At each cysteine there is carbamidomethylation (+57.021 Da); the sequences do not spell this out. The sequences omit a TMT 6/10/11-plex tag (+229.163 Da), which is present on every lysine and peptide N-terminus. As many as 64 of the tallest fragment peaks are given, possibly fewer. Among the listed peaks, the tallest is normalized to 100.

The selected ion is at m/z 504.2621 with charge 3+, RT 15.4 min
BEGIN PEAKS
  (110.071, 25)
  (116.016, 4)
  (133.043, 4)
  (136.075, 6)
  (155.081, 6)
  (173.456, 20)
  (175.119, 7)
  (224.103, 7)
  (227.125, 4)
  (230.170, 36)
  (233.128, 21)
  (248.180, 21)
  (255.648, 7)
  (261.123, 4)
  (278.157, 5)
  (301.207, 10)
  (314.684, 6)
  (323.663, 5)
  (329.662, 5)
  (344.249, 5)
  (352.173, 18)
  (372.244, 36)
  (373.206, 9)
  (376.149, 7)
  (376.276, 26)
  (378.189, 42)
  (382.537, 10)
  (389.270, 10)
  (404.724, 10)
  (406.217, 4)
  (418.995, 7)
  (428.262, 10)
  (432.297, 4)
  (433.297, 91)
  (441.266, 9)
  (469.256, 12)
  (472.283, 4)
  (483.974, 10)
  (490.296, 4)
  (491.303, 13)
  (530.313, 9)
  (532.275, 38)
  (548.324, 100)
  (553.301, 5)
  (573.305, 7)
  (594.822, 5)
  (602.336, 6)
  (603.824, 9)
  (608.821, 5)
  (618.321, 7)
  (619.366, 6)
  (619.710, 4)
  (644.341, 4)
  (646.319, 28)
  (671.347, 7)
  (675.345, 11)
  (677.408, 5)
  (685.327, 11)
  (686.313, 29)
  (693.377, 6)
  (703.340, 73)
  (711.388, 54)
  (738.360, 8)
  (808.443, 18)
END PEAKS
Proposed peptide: AACNGPYDGK [high]
Mods: only the fixed ones
Elemental formula: C59[13C]8H105N15[15N]2O20S
Monoisotopic mass: 1509.7652 Da
Mass error: -0.5 ppm
Intensity explained: 65%
Bond coverage: 9 of 9
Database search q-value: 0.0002
Precursor neutral mass: 1509.764 Da
Peak assignments: 548.32 is y3 | 433.30 is y2 | 703.34 is b5 | 711.39 is y4 | 532.28 is b3 | 230.17 is cleaved tag | 372.24 is b2 | 686.31 is b5-NH3 | 646.32 is b4 | 376.28 is y1 | 233.13 is PY-CO internal | 808.44 is y5 | 685.33 is b5-H2O | 675.35 is a5 | 404.72 is y5++ | 301.21 is b1 | 530.31 is y3-H2O | 376.15 is PYD internal | 618.32 is a4 | 155.08 is GP internal | 693.38 is y4-H2O | 136.08 is imm. Y | 344.25 is a2 | 133.04 is imm. C(cam) | 261.12 is PY internal

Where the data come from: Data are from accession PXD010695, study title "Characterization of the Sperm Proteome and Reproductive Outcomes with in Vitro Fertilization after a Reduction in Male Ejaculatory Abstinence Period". Sample: Homo sapiens. Conditions of this sample: material: sperm from semen; clinical group: normal. Proteins were digested with trypsin. Instrument: Orbitrap Fusion (fragmentation by HCD).